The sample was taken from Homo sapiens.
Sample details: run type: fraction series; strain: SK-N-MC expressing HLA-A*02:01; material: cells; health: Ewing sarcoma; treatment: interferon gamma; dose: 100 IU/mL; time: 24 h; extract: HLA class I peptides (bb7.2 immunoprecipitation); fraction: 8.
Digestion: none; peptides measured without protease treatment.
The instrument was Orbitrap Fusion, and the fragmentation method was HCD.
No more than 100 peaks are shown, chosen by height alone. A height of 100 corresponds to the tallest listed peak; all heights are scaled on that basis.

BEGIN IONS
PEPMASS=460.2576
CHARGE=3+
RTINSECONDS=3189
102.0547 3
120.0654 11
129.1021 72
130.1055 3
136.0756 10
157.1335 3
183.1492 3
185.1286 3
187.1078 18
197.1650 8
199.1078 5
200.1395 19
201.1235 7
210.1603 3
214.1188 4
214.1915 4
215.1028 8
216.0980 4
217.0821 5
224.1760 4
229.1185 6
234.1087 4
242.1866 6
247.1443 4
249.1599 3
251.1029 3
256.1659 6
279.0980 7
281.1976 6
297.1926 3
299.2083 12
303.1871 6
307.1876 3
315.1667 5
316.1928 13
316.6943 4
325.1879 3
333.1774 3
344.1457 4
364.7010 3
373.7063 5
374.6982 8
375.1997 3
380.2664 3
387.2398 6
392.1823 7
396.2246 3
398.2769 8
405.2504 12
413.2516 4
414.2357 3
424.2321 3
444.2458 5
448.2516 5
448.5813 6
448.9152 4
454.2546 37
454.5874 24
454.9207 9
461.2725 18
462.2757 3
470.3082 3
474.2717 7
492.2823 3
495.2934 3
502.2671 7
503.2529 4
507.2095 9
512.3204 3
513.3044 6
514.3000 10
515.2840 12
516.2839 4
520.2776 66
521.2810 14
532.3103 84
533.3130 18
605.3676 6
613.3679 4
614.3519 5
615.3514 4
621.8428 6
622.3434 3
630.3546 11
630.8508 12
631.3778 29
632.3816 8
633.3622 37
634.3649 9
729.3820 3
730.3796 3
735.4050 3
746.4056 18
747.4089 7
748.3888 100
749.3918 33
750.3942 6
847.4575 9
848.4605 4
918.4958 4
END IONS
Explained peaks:
748.3888	b6+
532.3103	y5+
520.2776	b4+
454.2546	parent-H2O+++
633.3622	b5+
749.3918	b6+ iso1
631.3778	y6+
454.5874	parent-H2O+++ iso1
200.1395	internal AK
746.4056	y7+
187.1078	internal DV-CO
533.3130	y5+ iso1
521.2810	b4+ iso1
316.1928	y6++
630.8508	b11++ iso1
515.2840	y5-NH3+
299.2083	internal VAK
405.2504	b3+
630.3546	b11++
120.0654	y1+
514.3000	y5-H2O+
136.0756	Imm-Y
454.9207	parent-H2O+++ iso2
634.3649	b5+ iso1
847.4575	b7+
507.2095	internal YDID
632.3816	y6+ iso1
398.2769	internal VAKV
374.6982	b6++
215.1028	internal DV
279.0980	internal YD
502.2671	b4-H2O+
392.1823	internal LYD
201.1235	internal DI-CO
747.4089	y7+ iso1
229.1185	internal DI
621.8428	b11-NH3++
387.2398	b3-H2O+
242.1866	b2+
605.3676	a5+
750.3942	b6+ iso2
373.7063	y7++
444.2458	y4-NH3+
217.0821	y2-NH3+
315.1667	y3-H2O+
614.3519	y6-NH3+
216.0980	y2-H2O+
214.1188	internal VN
344.1457	internal DID
224.1760	b2-H2O+
918.4958	b8+
316.6943	y6++ iso1
413.2516	internal AKVN
613.3679	y6-H2O+
214.1915	a2+
503.2529	b4-NH3+
615.3514	y6-NH3+ iso1
234.1087	y2+
848.4605	b7+ iso1
516.2839	y5-NH3+ iso1
307.1876	y6-H2O++
102.0547	y1-H2O+
333.1774	y3+
424.2321	b7++
414.2357	internal DVAK
729.3820	y7-NH3+
375.1997	b6++ iso1
364.7010	y7-H2O++
730.3796	y7-NH3+ iso1
251.1029	internal YD-CO
622.3434	b11-NH3++ iso1
492.2823	a4+
Candidate peptides: {"KLYDIDVAKVNT": "99%"}
Matched intensity: 81%
Bond coverage: 10 of 11
Protein's organism: Homo sapiens